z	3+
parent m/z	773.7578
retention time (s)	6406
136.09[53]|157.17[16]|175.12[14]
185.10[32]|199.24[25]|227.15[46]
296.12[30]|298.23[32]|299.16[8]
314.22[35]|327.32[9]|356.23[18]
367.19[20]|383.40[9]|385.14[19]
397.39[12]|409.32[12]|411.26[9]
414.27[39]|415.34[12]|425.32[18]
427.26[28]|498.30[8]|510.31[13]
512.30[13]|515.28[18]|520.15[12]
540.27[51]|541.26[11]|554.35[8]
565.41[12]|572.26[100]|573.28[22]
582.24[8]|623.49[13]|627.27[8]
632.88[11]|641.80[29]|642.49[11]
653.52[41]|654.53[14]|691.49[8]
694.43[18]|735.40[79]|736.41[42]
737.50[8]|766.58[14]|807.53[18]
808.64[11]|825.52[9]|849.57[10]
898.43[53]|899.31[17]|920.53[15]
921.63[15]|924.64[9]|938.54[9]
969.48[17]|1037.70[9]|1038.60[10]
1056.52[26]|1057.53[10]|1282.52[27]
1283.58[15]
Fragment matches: {"immonium Y": 136.09, "a2": 157.17, "y1": 175.12, "b2": 185.10, "b3": 298.23, "b4": 411.26, "y4": 414.27, "y4 isotope": 415.34, "y5-NH3": 498.30, "a5": 512.30, "y5": 515.28, "b5": 540.27, "b5 isotope": 541.26, "y6": 572.26, "y6 isotope": 573.28, "b12-H2O++": 623.49, "y12++": 641.80, "b6": 653.52, "b6 isotope": 654.53, "y13++": 691.49, "y7": 735.40, "y7 isotope": 736.41, "b7": 766.58, "b8-H2O": 849.57, "y8": 898.43, "y8 isotope": 899.31, "b9-H2O": 920.53, "b9": 938.54, "y9": 969.48, "b10 or b20++": 1037.70, "y10": 1056.52, "y10 isotope": 1057.53, "y12": 1282.52, "y12 isotope": 1283.58}
Potential peptides:
* IALIELITAVPESAYYGTPAAR [99%]
Mods: none
Molecular formula: C107H171N25O32
Calculated mass: 2318.2522 Da
Matched intensity: 65%
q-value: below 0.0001
From protein: Putative tail sheath protein (SPN3US_0256, G5DEZ9)
Protein positions: 456-477
Species: Salmonella phage
Residues the ladder does not order: I1-A2, T8-A9, P11-E12, P19-A21

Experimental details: The sample was prepared from Salmonella phage SPN3US. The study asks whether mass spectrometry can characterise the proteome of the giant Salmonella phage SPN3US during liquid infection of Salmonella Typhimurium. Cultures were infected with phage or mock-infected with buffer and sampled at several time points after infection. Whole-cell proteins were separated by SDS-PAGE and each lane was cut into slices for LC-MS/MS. Sample details: material: cells; medium: M9CA medium with glucose. Digestion was done with trypsin. MS used: Orbitrap Fusion Lumos. Fragment masses are of low resolution, good to about 0.5 m/z.